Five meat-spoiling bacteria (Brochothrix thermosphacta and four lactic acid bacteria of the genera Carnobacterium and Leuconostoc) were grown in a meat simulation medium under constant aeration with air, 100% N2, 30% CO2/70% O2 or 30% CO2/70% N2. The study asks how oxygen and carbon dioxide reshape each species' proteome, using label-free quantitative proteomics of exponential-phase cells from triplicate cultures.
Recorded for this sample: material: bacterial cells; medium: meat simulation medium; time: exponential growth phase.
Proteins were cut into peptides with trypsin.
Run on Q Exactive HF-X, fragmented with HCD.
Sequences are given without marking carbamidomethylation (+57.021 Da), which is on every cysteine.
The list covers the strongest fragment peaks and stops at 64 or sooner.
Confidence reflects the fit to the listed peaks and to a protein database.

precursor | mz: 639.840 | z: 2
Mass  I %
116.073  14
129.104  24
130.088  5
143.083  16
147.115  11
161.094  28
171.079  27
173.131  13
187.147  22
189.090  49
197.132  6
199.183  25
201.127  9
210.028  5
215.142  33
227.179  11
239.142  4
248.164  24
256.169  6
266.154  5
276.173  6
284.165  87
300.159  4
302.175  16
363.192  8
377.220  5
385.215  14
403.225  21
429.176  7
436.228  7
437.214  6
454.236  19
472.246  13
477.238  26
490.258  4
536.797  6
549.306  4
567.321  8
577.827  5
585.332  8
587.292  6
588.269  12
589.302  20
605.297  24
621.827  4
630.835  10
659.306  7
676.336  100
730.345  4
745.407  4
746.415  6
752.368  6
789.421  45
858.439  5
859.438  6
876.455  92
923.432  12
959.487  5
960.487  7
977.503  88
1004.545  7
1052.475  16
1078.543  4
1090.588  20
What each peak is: 147.12: y1+; 248.16: y2+; 363.19: y3+; 477.24: y4+; 605.30: y5+; 676.34: y6+; 789.42: y7+; 876.46: y8+; 977.50: y9+; 1090.59: y10+; 189.09: b2+; 302.18: b3+; 403.23: b4+; 490.26: b5+; 129.10: y1-H2O+; 130.09: y1-NH3+; 587.29: y5-H2O+; 588.27: y5-NH3+; 659.31: y6-NH3+; 858.44: y8-H2O+; 959.49: y9-H2O+; 536.80: y10-H2O++; 171.08: b2-H2O+; 284.17: b3-H2O+; 385.22: b4-H2O+; 472.25: b5-H2O+; 585.33: b6-H2O+; 161.09: a2+; 630.84: p-H2O++; 173.13: internal SI-CO; 187.15: internal TL-CO; 197.13: internal TL-H2O; 201.13: internal SI; 215.14: internal TL; 429.18: internal AQND; 859.44: y8-H2O+ isotope
Candidate: STLTSIAQNDTK (confidence 0.99)
Modifications: none; Monoisotopic mass: 1277.6463 Da; Explained intensity: 79%; Cleavages seen: 10 of 11; Protein match: HTH cro/C1-type domain-containing protein (BTBSAS_10123, A0A1D2LX34); Organism: Brochothrix thermosphacta; Residues whose order the peaks leave open: S1-T2
Likely co-fragmented peptide: LLEGNYPDTTR (2+, m/z 639.83): 227.18: b2+; 276.17: y2+; 377.22: y3+; 589.30: y5+; 752.37: y6+; 923.43: y8+; 1052.48: y9+